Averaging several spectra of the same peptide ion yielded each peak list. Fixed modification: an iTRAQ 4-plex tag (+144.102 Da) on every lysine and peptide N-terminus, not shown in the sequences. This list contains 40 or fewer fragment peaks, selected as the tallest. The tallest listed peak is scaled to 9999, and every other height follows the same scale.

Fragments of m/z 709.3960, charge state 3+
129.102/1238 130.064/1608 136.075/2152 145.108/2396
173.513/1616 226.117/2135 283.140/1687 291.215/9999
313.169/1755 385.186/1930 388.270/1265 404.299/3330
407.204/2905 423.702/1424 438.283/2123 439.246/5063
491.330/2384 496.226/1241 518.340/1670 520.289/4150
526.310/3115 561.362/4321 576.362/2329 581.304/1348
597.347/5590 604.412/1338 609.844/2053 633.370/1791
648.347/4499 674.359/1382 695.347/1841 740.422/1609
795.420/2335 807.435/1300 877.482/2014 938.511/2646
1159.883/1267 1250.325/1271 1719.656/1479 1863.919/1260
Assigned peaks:
y1	291.215
y3	576.362
y6	877.482
y6++	439.246
y9++	609.844
b2	407.204
b3	520.289
b4	648.347
b5	795.420
y4-NH3	674.359
tag ion	145.108
Peptide matches:
- FDLQFLLLDVSDREK [0.99]
Intensity explained: 40% | Order not shown by the fragments: F1-D2, L7-D9, V10-D12, R13-E14

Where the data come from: Taxonomy: Plasmodium falciparum. Acquired with HCD fragmentation.